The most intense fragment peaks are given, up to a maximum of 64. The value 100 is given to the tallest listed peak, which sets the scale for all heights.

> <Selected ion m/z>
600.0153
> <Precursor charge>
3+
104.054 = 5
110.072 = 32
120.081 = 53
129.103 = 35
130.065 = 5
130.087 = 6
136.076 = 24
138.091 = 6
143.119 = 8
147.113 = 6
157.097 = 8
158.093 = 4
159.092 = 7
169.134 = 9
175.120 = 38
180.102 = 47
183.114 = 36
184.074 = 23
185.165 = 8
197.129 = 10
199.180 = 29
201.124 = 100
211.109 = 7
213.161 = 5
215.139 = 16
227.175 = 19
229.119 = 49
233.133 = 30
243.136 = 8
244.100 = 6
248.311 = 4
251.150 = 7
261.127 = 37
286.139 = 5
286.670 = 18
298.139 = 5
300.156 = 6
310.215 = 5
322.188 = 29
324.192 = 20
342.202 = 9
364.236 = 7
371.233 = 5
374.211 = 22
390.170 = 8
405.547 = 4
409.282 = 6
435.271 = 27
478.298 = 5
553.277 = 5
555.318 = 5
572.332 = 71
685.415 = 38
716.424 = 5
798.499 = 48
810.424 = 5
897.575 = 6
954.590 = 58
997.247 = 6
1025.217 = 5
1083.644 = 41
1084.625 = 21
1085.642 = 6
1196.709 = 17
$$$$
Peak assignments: 104.05 -> imm M | 110.07 -> imm H | 120.08 -> imm F | 129.10 -> int(GV-CO) | 157.10 -> int(GV) | 158.09 -> y1-NH3 | 175.12 -> y1 | 185.17 -> int(VL-CO) | 199.18 -> int(LL-CO) | 201.12 -> a2 | 211.11 -> b2-H2O | 213.16 -> int(VL) | 215.14 -> int(LE-CO) | 227.18 -> int(LL) | 229.12 -> b2 | 233.13 -> int(LM(+15.99)-CO) | 243.14 -> int(LE) | 251.15 -> int(LH) | 261.13 -> int(LM(+15.99)) | 286.14 -> int(EGV) | 286.67 -> y4^2 | 300.16 -> int(LEG) | 322.19 -> y2 | 324.19 -> b3-H2O | 342.20 -> b3 | 364.24 -> int(LLH) | 374.21 -> int(LLM(+15.99)) | 390.17 -> int(M(+15.99)LE) | 435.27 -> y3 | 572.33 -> y4 | 685.42 -> y5 | 798.50 -> y6 | 897.58 -> y7 | 954.59 -> y8 | 1083.64 -> y9 | 1196.71 -> y10
Match: EVLLM(+15.99)LEGVLLHIFR
Conf.: 99%
Not ruled out: none
Modifications: oxidation on M5
Error: +1.0 ppm
Bonds covered: 12 of 14
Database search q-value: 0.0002
From protein: Aspartate--tRNA ligase, cytoplasmic (NCU00915, Q7SFD2)
Measured neutral mass: 1797.024 Da
Order not fixed by the main ion series: E1-V2, L4-M5

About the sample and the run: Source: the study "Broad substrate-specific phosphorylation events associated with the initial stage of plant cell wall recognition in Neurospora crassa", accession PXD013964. Species of origin: Neurospora crassa. Proteins were proteolysed with trypsin. Mass spectrometer used: Q Exactive.